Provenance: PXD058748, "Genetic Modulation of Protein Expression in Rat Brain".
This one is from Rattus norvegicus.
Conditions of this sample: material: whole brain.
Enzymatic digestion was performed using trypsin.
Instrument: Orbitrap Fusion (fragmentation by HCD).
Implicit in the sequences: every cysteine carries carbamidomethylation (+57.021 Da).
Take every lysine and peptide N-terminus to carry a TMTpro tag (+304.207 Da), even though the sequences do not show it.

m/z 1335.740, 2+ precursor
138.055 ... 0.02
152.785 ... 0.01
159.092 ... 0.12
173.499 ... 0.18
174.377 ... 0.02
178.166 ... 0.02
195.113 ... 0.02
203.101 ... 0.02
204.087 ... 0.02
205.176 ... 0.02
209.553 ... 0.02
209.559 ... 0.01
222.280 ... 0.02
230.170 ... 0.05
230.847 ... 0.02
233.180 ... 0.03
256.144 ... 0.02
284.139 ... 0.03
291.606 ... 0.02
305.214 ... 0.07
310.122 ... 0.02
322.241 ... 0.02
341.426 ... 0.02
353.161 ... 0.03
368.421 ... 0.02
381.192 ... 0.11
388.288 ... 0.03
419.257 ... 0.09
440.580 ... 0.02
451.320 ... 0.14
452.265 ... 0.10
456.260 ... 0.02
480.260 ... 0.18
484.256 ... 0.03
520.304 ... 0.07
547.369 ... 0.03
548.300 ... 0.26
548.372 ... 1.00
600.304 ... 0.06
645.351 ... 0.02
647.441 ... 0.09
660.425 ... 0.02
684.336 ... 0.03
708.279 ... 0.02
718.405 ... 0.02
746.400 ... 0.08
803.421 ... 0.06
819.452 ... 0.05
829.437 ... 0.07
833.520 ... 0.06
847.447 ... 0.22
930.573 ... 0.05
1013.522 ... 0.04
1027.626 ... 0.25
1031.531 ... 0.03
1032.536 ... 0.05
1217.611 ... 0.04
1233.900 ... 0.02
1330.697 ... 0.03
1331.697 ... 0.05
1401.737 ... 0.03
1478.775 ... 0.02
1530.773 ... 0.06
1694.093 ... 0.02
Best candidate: NEPTTPSWLAEIPPWVPK
ID confidence: secure, 99%
Theoretical neutral mass: 2669.4714 Da | Backbone bonds with an ion: 16 of 17 | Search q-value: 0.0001
Ions assigned:
138.055 ... 0.02 none
152.785 ... 0.01 none
159.092 ... 0.12 imm(W)
173.499 ... 0.18 none
174.377 ... 0.02 none
178.166 ... 0.02 none
195.113 ... 0.02 int. PP
203.101 ... 0.02 int. TT
204.087 ... 0.02 none
205.176 ... 0.02 none
209.553 ... 0.02 none
209.559 ... 0.01 none
222.280 ... 0.02 none
230.170 ... 0.05 none
230.847 ... 0.02 none
233.180 ... 0.03 none
256.144 ... 0.02 int. PW-CO
284.139 ... 0.03 int. PW
291.606 ... 0.02 none
305.214 ... 0.07 whole tag
310.122 ... 0.02 none
322.241 ... 0.02 none
341.426 ... 0.02 none
353.161 ... 0.03 none
368.421 ... 0.02 none
381.192 ... 0.11 int. PPW
388.288 ... 0.03 none
419.257 ... 0.09 b1
440.580 ... 0.02 none
451.320 ... 0.14 y1
452.265 ... 0.10 none
456.260 ... 0.02 none
480.260 ... 0.18 int. PPWV
484.256 ... 0.03 int. PSWL
520.304 ... 0.07 a2
547.369 ... 0.03 none
548.300 ... 0.26 b2
548.372 ... 1.00 y2
600.304 ... 0.06 none
645.351 ... 0.02 b3
647.441 ... 0.09 y3
660.425 ... 0.02 none
684.336 ... 0.03 int. PSWLAE
708.279 ... 0.02 none
718.405 ... 0.02 a4
746.400 ... 0.08 b4
803.421 ... 0.06 none
819.452 ... 0.05 a5
829.437 ... 0.07 b5-H2O
833.520 ... 0.06 y4
847.447 ... 0.22 b5
930.573 ... 0.05 y5
1013.522 ... 0.04 b7-H2O
1027.626 ... 0.25 y6
1031.531 ... 0.03 b7
1032.536 ... 0.05 none
1217.611 ... 0.04 b8
1233.900 ... 0.02 none
1330.697 ... 0.03 b9
1331.697 ... 0.05 none
1401.737 ... 0.03 b10
1478.775 ... 0.02 none
1530.773 ... 0.06 b11
1694.093 ... 0.02 none